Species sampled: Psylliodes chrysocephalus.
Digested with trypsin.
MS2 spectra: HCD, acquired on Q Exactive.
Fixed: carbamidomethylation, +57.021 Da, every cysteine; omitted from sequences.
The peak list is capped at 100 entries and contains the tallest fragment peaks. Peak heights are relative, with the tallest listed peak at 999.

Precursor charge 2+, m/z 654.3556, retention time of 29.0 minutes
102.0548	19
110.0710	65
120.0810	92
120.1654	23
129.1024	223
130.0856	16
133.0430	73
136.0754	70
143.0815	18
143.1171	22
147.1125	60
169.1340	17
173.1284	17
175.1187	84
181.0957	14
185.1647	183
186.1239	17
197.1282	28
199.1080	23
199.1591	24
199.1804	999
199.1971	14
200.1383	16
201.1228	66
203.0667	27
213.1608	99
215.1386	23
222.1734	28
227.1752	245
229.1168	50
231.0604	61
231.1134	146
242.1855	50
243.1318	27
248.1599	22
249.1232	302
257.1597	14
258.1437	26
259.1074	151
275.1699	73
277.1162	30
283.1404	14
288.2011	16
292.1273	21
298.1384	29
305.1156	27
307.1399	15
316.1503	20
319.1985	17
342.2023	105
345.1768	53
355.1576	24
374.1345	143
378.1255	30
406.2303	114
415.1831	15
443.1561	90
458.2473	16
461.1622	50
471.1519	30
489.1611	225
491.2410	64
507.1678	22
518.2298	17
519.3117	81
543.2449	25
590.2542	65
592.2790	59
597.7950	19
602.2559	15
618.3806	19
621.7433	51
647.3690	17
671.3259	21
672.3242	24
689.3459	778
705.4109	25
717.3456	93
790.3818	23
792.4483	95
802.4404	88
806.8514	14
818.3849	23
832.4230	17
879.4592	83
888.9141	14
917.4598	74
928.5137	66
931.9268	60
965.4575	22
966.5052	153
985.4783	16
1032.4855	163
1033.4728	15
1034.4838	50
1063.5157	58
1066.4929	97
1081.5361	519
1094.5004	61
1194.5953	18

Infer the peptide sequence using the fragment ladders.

Since the precursor at m/z 654.3556 has charge 2+, its neutral mass is 1306.697 Da.

y ions read from the C-terminal end; the starting point is water plus a proton (19.018):
y1 147.1125: +128.0947 = K
y2 248.1599: +101.0474 = T
y3 319.1985: +71.0386 = A
y4 406.2303: +87.0318 = S
y5 519.3117: +113.0814 = L/I
y6 618.3806: +99.0689 = V
y7 705.4109: +87.0303 = S
y8 792.4483: +87.0374 = S
y10 966.5052: +174.0569 = a mass that would fit S + S
y11 1081.5361: +115.0309 = D
MH+ exceeds the last y ion by 226.17, corresponding to a mass that would fit L/I + L/I

Series: b; read from: N-terminus; start: a proton (1.007):
b2 227.1752: +226.1679 = a mass that would fit L/I + L/I
b3 342.2023: +115.0271 = D

These singly charged ions give only part of the sequence: [226.1679]D[174.0569]SSVLSATK. Any L could be I.

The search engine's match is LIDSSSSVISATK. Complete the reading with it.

- LI: calculated 226.168, observed 226.1679
- SS: calculated 174.064, observed 174.0569
Total: 1306.698 Da calculated, 1306.697 Da from the precursor.

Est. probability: 99%
Assignments:
  199.1804 a2
  1081.5361 y11
  227.1752 b2
  129.1024 y1-H2O
  966.5052 y10
  406.2303 y4
  342.2023 b3
  792.4483 y8
  519.3117 y5
  147.1125 y1
  1063.5157 y11-H2O
  298.1384 IDS-H2O internal
  705.4109 y7
  672.3242 b7-H2O
  248.1599 y2
  316.1503 IDS internal
  618.3806 y6
  319.1985 y3
  130.0856 y1-NH3
Further peaks fit a co-eluting peptide: EFDDLPTSEQK, 2+, precursor 654.80. Ions: y2 275.1699, b2 277.1162, b4 507.1678, y6 689.3459, y8 917.4598, y9 1032.4855